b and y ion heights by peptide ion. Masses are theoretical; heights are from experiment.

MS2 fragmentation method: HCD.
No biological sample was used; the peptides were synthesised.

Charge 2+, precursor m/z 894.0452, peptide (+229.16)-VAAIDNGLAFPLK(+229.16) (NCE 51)
329.239	87.0% b1
376.276	34.0% y1
400.276	100.0% b2
471.313	69.0% b3
489.360	9.0% y2
584.397	14.0% b4
586.413	17.0% y3
699.424	28.0% b5
733.481	2.0% y4
813.467	11.0% b6
870.488	14.0% b7
983.572	2.0% b8

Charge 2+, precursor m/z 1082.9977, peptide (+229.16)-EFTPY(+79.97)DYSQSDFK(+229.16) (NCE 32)
359.213	55.0% b1
376.276	41.0% y1
506.281	56.0% b2
523.344	90.0% y2
607.329	100.0% b3
638.371	14.0% y3
725.403	21.0% y4
779.837	8.0% y10++
853.462	7.0% y5
940.494	14.0% y6
947.411	8.0% b5
1062.438	32.0% b6
1103.557	39.0% y7
1218.584	7.0% y8
1558.666	42.0% y10
1659.714	10.0% y11
1806.782	4.0% y12

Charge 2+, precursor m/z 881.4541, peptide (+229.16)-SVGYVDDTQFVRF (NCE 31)
317.202	41.1% b1
322.187	6.7% y2
416.271	28.9% b2
421.256	6.7% y3
473.292	22.2% b3
568.324	4.4% y4
636.355	28.9% b4
696.383	4.4% y5
735.424	21.1% b5
797.430	100.0% y6
798.915	28.9% b12++
850.451	56.7% b6
912.457	48.9% y7
965.478	68.9% b7
1027.484	10.0% y8
1066.525	6.7% b8
1126.553	10.0% y9
1194.584	12.2% b9
1289.616	3.3% y10
1341.652	5.6% b10
1346.638	21.1% y11
1445.706	8.9% y12

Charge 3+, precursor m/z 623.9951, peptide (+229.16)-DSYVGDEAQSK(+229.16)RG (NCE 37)
232.140	1.0% y2
295.203	2.0% y3++
338.719	2.0% y4++
345.197	25.0% b1
402.748	2.0% y5++
432.229	9.0% b2
438.267	45.0% y6++
502.788	100.0% y7++
560.301	4.0% y8++
588.812	6.0% y9++
595.292	26.0% b3
638.346	6.0% y10++
676.430	2.0% y4
694.361	16.0% b4
719.878	6.0% y11++
751.382	7.0% b5
763.394	32.0% y12++
804.489	1.0% y5
819.922	2.0% b11++
866.409	48.0% b6
875.526	2.0% y6
995.452	12.0% b7
1004.569	2.0% y7
1066.489	4.0% b8
1176.617	6.0% y9

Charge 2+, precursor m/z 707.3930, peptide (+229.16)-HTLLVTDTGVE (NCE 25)
148.060	13.6% y1
247.129	18.2% y2
304.150	6.1% y3
367.229	3.0% b1
397.260	10.6% b5++
405.198	12.1% y4
447.784	12.1% b6++
468.277	1.5% b2
505.298	37.9% b7++
520.225	3.0% y5
555.821	42.4% b8++
581.361	9.1% b3
584.332	100.0% b9++
621.273	7.6% y6
633.866	22.7% b10++
694.445	13.6% b4
793.513	24.2% b5
894.561	6.1% b6
1009.588	7.6% b7
1110.636	3.0% b8
1167.657	9.1% b9

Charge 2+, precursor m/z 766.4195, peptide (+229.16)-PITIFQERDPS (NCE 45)
203.103	60.0% y2
318.130	7.0% y3
327.223	9.0% b1
440.307	55.0% b2
474.231	20.0% y4
541.355	100.0% b3
603.273	8.0% y5
607.858	3.0% b8++
654.439	52.0% b4
665.372	5.0% b9++
731.332	4.0% y6
801.507	23.0% b5
878.400	7.0% y7
929.566	7.0% b6
991.484	4.0% y8
1058.608	6.0% b7
1092.532	8.0% y9
1205.616	6.0% y10

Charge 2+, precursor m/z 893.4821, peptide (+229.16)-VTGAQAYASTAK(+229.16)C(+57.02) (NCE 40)
179.048	2.0% y1
329.239	100.0% b1
430.286	36.0% b2
487.308	40.0% b3
536.306	38.0% y2
558.345	43.0% b4
607.344	24.0% y3
686.403	52.0% b5
708.391	14.0% y4
757.441	39.0% b6
795.423	22.0% y5
804.461	4.0% b12++
866.460	18.0% y6
920.504	19.0% b7
991.541	13.0% b8
1029.524	11.0% y7
1078.573	6.0% b9
1100.561	8.0% y8
1179.621	3.0% b10
1228.619	2.0% y9
1250.658	1.0% b11
1356.678	1.0% y11
1457.726	1.0% y12

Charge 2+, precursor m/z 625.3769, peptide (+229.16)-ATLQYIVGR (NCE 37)
175.119	41.0% y1
232.140	9.0% y2
301.207	18.0% b1
331.209	8.0% y3
402.255	19.0% b2
444.293	5.0% y4
515.339	22.0% b3
607.356	13.0% y5
643.398	87.0% b4
735.415	16.0% y6
806.461	100.0% b5
848.499	19.0% y7
919.545	43.0% b6
949.547	41.0% y8
1018.613	12.0% b7

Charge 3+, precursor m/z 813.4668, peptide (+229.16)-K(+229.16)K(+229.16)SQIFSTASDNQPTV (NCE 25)
219.134	12.0% y2
316.187	100.0% y3
444.245	2.0% y4
580.392	1.0% b4++
636.934	3.0% b5++
710.468	5.0% b6++
753.984	2.0% b7++
804.508	4.0% b8++
840.027	9.0% b9++
883.543	5.0% b10++
941.056	15.0% b11++
998.078	20.0% b12++
1062.107	73.0% b13++